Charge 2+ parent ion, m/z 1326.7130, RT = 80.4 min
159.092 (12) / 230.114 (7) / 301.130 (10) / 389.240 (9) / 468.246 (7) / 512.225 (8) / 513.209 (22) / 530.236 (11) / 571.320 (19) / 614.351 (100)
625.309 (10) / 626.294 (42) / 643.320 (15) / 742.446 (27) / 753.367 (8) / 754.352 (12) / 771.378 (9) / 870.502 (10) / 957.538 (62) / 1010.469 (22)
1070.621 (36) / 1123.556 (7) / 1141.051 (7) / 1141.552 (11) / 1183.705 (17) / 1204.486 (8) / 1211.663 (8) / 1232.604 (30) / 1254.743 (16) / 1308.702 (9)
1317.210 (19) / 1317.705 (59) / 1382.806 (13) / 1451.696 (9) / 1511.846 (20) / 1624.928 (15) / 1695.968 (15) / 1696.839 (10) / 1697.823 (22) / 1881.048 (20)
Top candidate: QTWNLQGQALEQAIISQKPQLEK isolated at M+1
Conf.: 0.90
Alternative assignments: -
Molecular formula: C117H191N33O37
Share of listed intensity explained: 85%
Backbone bonds with an ion: 16 of 22
Protein: Tyrosine-protein kinase SYK (SYK, P43405)
Location: 134-156
Species: Homo sapiens
Stretches of unproven order: Q1-T2, W3-N4, G7-Q8, P19-Q20, L21-K23
Annotated peaks:
- imm(W), 159.092
- b2+, 230.114
- internal WN, 301.130
- y3+, 389.240
- internal PQLE, 468.246
- b4-H2O+, 512.225
- b4-NH3+, 513.209
- b4+, 530.236
- y5+, 614.351
- b5-H2O+, 625.309
- b5-NH3+, 626.294
- b5+, 643.320
- y6+, 742.446
- b6-H2O+, 753.367
- b6-NH3+, 754.352
- b6+, 771.378
- y7+, 870.502
- y8+, 957.538
- b9-NH3+, 1010.469
- y9+, 1070.621
- b10-NH3+, 1123.556
- y10+, 1183.705
- y21++, 1211.663
- y11+, 1254.743
- precursor-H2O++, 1317.210
- precursor-NH3++, 1317.705
- y12+, 1382.806
- b13-NH3+, 1451.696
- y13+, 1511.846
- y14+, 1624.928
- y15+, 1695.968
- y17+, 1881.048

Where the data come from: Species of origin: Homo sapiens. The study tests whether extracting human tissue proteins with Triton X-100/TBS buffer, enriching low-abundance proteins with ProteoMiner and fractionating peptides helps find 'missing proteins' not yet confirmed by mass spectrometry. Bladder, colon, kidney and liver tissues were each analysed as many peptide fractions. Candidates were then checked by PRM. Experimental condition: material: bladder tissue; method: LC-MS/MS, Q Exactive HF. The protein sample was treated with trypsin for digestion. Which fragmentation method? HCD.